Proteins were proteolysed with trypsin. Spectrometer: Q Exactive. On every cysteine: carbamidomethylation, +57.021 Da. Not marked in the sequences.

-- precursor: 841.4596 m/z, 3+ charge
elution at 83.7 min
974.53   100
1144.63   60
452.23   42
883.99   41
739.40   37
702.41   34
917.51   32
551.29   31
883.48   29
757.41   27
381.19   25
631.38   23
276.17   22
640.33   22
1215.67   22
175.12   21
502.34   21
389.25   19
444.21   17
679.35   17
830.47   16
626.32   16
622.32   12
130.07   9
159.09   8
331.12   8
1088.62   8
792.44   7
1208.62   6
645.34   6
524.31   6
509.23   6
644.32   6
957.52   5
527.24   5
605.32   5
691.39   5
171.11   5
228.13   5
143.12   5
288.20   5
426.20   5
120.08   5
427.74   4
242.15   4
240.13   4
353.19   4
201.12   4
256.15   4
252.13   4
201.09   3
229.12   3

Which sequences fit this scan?
LSGADLTVPPWAVAGLGSQAELLTR, firm, 99%

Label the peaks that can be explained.
y1 +R = 175.12, y2 +T = 276.17, y3 +L = 389.25, y4 +L = 502.34, y5 +E = 631.38, y6 +A = 702.41, y7 +Q = 830.47, y8 +S = 917.51, y9 +G = 974.53, y11 +GL = 1144.63, y12 +A = 1215.67, y17(2+) = 883.48, b2 +LS = 201.12, b5 +GAD = 444.21, b8 +LTV = 757.41, b12 = 1208.62, b3-18 = 240.13, b5-18 = 426.20, b7-18 = 640.33, b8-18 = 739.40, int(AV-28) = 143.12, int(AV) = 171.11, int(AE) = 201.09, int(VAG) = 228.13, int(DL) = 229.12, int(AVA) = 242.15, int(SGAD) = 331.12, int(PPW) = 381.19, int(PPWA) = 452.23, int(PPWAV) = 551.29, int(PPWAVA) = 622.32, imm. W = 159.09, y17(2+) iso1 = 883.99

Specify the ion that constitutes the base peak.
That's y9 at m/z 974.53, in other words the last 9 residues (GSQAELLTR), charge 1+.